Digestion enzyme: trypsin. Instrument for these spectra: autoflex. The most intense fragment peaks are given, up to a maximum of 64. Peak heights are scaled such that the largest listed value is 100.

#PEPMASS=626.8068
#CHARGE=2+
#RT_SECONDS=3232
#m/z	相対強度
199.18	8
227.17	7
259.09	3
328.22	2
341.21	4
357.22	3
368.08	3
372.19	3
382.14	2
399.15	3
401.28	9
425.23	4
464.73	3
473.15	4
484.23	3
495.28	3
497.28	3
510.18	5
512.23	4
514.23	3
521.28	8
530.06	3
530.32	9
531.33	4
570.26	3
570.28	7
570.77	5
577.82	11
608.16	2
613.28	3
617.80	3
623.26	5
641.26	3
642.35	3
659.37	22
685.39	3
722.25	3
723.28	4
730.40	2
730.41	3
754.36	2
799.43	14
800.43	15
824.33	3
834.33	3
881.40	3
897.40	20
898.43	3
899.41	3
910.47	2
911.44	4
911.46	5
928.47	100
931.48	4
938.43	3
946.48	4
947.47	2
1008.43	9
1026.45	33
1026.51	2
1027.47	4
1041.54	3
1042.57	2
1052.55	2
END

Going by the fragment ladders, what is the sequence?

In neutral form, the 2+ precursor at m/z 626.8068 has a mass of 1251.599 Da.

y ladder as read from the C-terminus, with water plus a proton (19.018) as the base:
y ion 401.28: +382.26 = a stretch of undetermined residues
y ion 530.32: +129.04 = E
y ion 659.37: +129.05 = E
y ion 730.41: +71.04 = A
y ion 897.40: +166.99 = S(+79.97)
y ion 1026.45: +129.05 = E
Intact peptide (MH+) less the final y ion: 226.16 = a gap consistent with L/I + L/I

b series from the N-terminal end, starting value H+ (1.007):
b2 227.17: +226.16 = a gap consistent with L/I + L/I
b ion 723.28: +496.11 = a stretch of undetermined residues

Result: (226.16 Da)ES(+79.97)AEE(382.26 Da), incomplete where a mass is shown.

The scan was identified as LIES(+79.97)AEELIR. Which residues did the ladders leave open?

LI weighs 226.168, for the gap of 226.16.
LIR weighs 382.269, for the gap of 382.26.
Its calculated mass is 1251.611 Da, and the precursor gives 1251.599.

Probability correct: 0.99
Fragment ions: 199.18 is a2 | 227.17 is b2 | 259.09 is internal EE | 328.22 is a3 | 368.08 is internal ES(+79.97)A | 401.28 is y3 | 425.23 is b4-H3PO4 | 464.73 is y8-H3PO4²⁺ | 521.28 is y9-H3PO4²⁺ | 530.32 is y4 | 570.28 is y9²⁺ | 577.82 is parent-H3PO4²⁺ | 617.80 is parent-H2O²⁺ | 642.35 is y5-NH3 | 659.37 is y5 | 723.28 is b6 | 730.41 is y6 | 754.36 is b7-H3PO4 | 799.43 is y7-H3PO4 | 834.33 is b7-H2O | 897.40 is y7 | 928.47 is y8-H3PO4 | 1008.43 is y8-H2O | 1026.45 is y8 | 1041.54 is y9-H3PO4